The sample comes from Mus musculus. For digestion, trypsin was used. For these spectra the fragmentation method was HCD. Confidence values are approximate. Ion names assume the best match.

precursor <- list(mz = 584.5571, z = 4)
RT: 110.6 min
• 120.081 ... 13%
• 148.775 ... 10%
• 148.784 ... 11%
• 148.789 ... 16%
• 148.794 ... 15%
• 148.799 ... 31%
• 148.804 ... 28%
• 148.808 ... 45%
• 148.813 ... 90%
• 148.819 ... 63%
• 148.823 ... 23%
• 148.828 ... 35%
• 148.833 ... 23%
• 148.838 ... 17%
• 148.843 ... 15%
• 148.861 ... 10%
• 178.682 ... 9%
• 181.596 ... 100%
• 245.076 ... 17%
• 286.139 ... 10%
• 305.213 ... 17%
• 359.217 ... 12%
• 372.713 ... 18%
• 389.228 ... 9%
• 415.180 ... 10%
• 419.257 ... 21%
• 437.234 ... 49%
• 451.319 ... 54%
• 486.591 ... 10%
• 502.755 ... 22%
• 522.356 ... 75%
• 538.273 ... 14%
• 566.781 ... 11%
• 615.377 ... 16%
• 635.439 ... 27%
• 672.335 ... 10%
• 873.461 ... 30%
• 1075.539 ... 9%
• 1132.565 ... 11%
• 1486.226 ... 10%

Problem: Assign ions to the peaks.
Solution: 286.139 is internal GLD, 305.213 is tag ion, 415.180 is internal GLDE, 419.257 is b1, 451.319 is y1, 522.356 is y2, 615.377 is b3-H3PO4, 635.439 is y3, 873.461 is b5-H3PO4, 1075.539 is b7-H3PO4, 1132.565 is b8-H3PO4

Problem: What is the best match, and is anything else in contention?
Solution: (tmtpro)-NLT(ph)EEMAGLDEIIAK(tmtpro)
Estimated probability: 0.99
Next best: -